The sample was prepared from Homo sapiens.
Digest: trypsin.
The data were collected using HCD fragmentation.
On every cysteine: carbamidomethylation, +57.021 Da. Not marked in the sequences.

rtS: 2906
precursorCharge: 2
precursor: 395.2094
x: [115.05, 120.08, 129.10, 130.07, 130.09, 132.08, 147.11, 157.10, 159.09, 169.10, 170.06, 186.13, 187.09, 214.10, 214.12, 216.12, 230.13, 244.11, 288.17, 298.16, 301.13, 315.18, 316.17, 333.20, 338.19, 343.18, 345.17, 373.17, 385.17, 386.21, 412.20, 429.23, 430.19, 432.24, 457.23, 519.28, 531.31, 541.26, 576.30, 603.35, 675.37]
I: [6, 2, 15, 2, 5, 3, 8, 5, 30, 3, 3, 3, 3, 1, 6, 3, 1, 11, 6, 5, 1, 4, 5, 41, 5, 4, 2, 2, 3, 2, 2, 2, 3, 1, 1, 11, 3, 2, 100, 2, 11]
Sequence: GGVGWWK
Conf.: more likely than not
Competing matches: (+43.01)-AVGWWK - less likely
The evidence is split between these peptides.
Interpreted peaks (best match):
m/z 147.11: y1
m/z 333.20: y2
m/z 519.28: y3
m/z 576.30: y4
m/z 675.37: y5
m/z 338.19: y5^2
m/z 115.05: b2
m/z 214.12: b3
m/z 457.23: b5
m/z 129.10: y1-18
m/z 130.09: y1-17
m/z 315.18: y2-18
m/z 316.17: y2-17
m/z 186.13: a3
m/z 429.23: a5
m/z 386.21: precursor-18^2
m/z 157.10: GV internal
m/z 216.12: GW-28 internal
m/z 244.11: GW internal
m/z 343.18: VGW internal
m/z 345.17: WW-28 internal
m/z 373.17: WW internal
m/z 430.19: GWW internal
m/z 159.09: immonium W